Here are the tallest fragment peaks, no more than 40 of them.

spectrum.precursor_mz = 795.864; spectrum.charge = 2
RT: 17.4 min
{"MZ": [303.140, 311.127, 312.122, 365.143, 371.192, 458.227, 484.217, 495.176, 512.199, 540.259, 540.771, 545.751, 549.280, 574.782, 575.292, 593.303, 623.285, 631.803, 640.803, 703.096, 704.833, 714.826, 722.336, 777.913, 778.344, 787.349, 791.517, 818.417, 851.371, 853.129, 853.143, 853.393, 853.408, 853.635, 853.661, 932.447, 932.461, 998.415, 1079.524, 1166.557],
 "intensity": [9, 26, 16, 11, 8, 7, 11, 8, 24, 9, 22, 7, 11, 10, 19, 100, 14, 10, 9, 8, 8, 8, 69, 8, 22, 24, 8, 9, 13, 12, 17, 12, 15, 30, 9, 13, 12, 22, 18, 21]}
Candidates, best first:
#1 YRTATPQNFSNYE (confidence 0.99)
Formula: C70H99N19O24; Theoretical neutral mass: 1589.7110 Da; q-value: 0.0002; Source protein: Acyl-coenzyme A synthetase ACSM3, mitochondrial (Acsm3, Q3UNX5); Organism: Mus musculus
Assignments:
593.303  b5
722.336  b12 2+
311.127  y2
787.349  precursor-NH3 2+
512.199  y4
998.415  y8
1166.557  b10
575.292  b5-H2O
1079.524  b9
932.461  b8
365.143  int. SNY
574.782  b10-H2O 2+
631.803  b11-H2O 2+
303.140  b2-NH3
818.417  b7
640.803  b11 2+
540.259  b9 2+
495.176  y4-NH3
371.192  int. TATP
458.227  b8-NH3 2+

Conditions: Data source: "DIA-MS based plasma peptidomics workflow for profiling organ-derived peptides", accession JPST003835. The sample under study is from Mus musculus. Sample details: material: kidney; extract: endogenous peptide extract. There was no protease digestion in this experiment. Data acquired on timsTOF HT.